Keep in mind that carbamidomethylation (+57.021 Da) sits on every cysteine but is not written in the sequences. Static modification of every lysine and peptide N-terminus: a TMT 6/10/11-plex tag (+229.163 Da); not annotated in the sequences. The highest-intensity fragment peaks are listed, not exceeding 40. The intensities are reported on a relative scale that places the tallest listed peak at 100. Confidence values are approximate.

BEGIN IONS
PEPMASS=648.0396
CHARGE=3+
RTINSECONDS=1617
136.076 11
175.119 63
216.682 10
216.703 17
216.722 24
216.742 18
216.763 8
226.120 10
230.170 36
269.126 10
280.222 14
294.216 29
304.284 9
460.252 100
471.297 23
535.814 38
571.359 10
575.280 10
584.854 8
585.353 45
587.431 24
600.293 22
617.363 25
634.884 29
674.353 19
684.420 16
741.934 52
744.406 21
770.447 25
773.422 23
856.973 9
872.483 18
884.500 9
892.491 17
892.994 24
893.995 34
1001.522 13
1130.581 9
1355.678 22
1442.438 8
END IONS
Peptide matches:
1) KPQEEVVVDGVER | secure, 99%
Monoisotopic mass: 1941.0937 Da
Bond coverage: 10 of 12
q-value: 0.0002
Taxon: Rattus norvegicus
Measured neutral mass: 1941.097 Da
Annotation: [(175.119, "y1"), (226.120, "PQ internal"), (230.170, "whole tag"), (294.216, "b1^2"), (460.252, "y4"), (471.297, "b4^2"), (535.814, "b5^2"), (575.280, "y5"), (585.353, "b6^2"), (587.431, "b1"), (634.884, "b7^2"), (674.353, "y6"), (684.420, "b8^2"), (741.934, "b9^2"), (770.447, "b10^2"), (773.422, "y7"), (872.483, "y8"), (884.500, "b12^2"), (1001.522, "y9"), (1130.581, "y10"), (1355.678, "y12")]

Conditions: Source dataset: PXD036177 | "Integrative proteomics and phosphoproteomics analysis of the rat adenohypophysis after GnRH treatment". Sample origin: Rattus norvegicus. The study asks how gonadotropin-releasing hormone (GnRH) stimulation changes protein abundance and protein phosphorylation in the rat adenohypophysis, in relation to FSH synthesis and secretion. Male rats received a GnRH analog (gonadorelin) or served as negative controls, three pooled replicates per group. Samples were TMT-labelled, combined, fractionated by high-pH HPLC and analysed for the proteome and an IMAC-enriched phosphoproteome. Proteolysis: trypsin. Tandem mass spectra were obtained on Q Exactive HF by means of HCD fragmentation.